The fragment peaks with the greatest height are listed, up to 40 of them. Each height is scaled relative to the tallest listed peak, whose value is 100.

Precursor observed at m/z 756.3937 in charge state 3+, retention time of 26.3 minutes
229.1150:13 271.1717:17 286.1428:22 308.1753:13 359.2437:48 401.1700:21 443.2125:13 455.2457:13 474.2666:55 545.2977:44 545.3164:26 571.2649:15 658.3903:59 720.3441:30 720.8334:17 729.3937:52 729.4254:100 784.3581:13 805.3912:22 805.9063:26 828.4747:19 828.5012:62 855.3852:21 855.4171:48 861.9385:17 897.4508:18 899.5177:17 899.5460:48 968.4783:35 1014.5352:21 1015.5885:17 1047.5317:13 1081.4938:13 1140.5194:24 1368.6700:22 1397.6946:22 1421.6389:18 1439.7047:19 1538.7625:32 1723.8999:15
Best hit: VHAFVDDALGDLDAVALADAIR, probability 99%
Chemical formula: C100H159N27O33
Monoisotopic mass: 2266.1594 Da
Mass error: -0.0 ppm
Bonds covered: 13 of 21
Order taken from the database: V1-A3, V5-D7, G10-D11, L12-D13, A20-R22
Marked peaks: 271.1717 is y2-NH3+; 308.1753 is b3+; 359.2437 is y3+; 401.1700 is int(VDDA); 455.2457 is b4+; 474.2666 is y4+; 545.2977 is y5+; 658.3903 is y6+; 720.3441 is b14++; 729.4254 is y7+; 784.3581 is b7+; 805.3912 is b16++; 828.5012 is y8+; 855.3852 is b8+; 861.9385 is b17++; 897.4508 is b18++; 899.5177 is y9+; 968.4783 is b9+; 1140.5194 is b11+; 1368.6700 is b13+; 1439.7047 is b14+; 1538.7625 is b15+

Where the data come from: Digested with trypsin. For these measurements the instrument was TripleTOF 5600.